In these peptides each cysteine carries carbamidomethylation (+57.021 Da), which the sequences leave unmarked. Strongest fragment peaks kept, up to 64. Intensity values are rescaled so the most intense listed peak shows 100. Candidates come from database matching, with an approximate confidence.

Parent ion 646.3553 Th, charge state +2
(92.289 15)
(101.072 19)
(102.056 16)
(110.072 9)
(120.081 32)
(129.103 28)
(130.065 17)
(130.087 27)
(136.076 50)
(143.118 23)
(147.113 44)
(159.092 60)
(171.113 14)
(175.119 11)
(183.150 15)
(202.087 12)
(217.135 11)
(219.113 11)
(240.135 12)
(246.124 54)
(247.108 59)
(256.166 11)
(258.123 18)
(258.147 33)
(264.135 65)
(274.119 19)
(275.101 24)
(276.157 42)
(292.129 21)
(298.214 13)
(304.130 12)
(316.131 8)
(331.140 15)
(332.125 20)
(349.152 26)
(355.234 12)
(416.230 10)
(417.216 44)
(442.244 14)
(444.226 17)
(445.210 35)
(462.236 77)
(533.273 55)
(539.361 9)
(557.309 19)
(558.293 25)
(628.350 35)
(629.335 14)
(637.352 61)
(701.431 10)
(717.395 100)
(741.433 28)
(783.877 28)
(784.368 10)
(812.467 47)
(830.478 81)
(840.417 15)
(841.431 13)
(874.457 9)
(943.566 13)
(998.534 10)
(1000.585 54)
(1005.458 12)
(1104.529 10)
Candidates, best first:
* QYGLLALAWEK [almost certain, 99%]
Explained intensity: 74%
Cleavages seen: 8 of 10
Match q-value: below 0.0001
From protein: arginine--tRNA ligase (FUG_LOCUS323953, A0A4E9DTH3)
Location: 742-752
Peak labels:
(92.289 15) <?>
(101.072 19) <a1>
(102.056 16) <imm E>
(110.072 9) <?>
(120.081 32) <?>
(129.103 28) <y1-18>
(130.065 17) <?>
(130.087 27) <y1-17>
(136.076 50) <imm Y>
(143.118 23) <int(GL-28)>
(147.113 44) <y1>
(159.092 60) <imm W>
(171.113 14) <int(GL)>
(175.119 11) <?>
(183.150 15) <?>
(202.087 12) <?>
(217.135 11) <?>
(219.113 11) <?>
(240.135 12) <?>
(246.124 54) <?>
(247.108 59) <?>
(256.166 11) <int(ALA)>
(258.123 18) <int(AW)>
(258.147 33) <y2-18>
(264.135 65) <a2>
(274.119 19) <b2-18>
(275.101 24) <b2-17>
(276.157 42) <y2>
(292.129 21) <b2>
(298.214 13) <int(LLA)>
(304.130 12) <?>
(316.131 8) <int(WE)>
(331.140 15) <b3-18>
(332.125 20) <b3-17>
(349.152 26) <b3>
(355.234 12) <int(GLLA)>
(416.230 10) <?>
(417.216 44) <?>
(442.244 14) <int(ALAW)>
(444.226 17) <b4-18>
(445.210 35) <b4-17>
(462.236 77) <b4>
(533.273 55) <y4>
(539.361 9) <?>
(557.309 19) <b5-18>
(558.293 25) <b5-17>
(628.350 35) <b6-18>
(629.335 14) <b6-17>
(637.352 61) <parent-18^2+>
(701.431 10) <?>
(717.395 100) <y6>
(741.433 28) <b7-18>
(783.877 28) <?>
(784.368 10) <?>
(812.467 47) <b8-18>
(830.478 81) <b8>
(840.417 15) <?>
(841.431 13) <?>
(874.457 9) <?>
(943.566 13) <y8>
(998.534 10) <?>
(1000.585 54) <y9>
(1005.458 12) <?>
(1104.529 10) <?>

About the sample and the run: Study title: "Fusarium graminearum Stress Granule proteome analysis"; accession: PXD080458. Derived from Fusarium graminearum. Conditions of this sample: extract: stress granule-enriched fraction. Digested with trypsin. Data were collected on Q Exactive.